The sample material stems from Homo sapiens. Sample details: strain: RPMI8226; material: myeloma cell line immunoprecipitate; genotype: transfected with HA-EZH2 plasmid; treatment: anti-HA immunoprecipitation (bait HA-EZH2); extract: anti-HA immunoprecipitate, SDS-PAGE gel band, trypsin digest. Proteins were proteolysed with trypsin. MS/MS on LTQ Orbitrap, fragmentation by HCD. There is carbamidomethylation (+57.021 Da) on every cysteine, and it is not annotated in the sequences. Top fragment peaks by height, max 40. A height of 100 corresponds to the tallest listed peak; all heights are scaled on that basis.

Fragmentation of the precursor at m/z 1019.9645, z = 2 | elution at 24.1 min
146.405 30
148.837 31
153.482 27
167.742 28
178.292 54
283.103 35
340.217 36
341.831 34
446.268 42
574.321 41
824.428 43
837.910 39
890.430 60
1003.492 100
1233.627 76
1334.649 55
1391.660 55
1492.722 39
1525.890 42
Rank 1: EVGNM[Oxidation]TGTTEINSDQGLEK
Confidence: probable
Not ruled out: -
Modifications: oxidation on M5
Chemical formula: C81H135N23O36S
Theoretical neutral mass: 2037.9161 Da
Bond coverage: 7 of 18
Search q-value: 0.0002
Source protein: YY1-associated protein 1 (YY1AP1, Q9H869)
Residues: 397-415
Stretches of unproven order: E1-M5, T8-E10, N12-D14, G16-K19
Fragment ions:
m/z 446.268: y4
m/z 574.321: y5
m/z 890.430: y8
m/z 1003.492: y9
m/z 1334.649: y12
m/z 1391.660: y13
m/z 1492.722: y14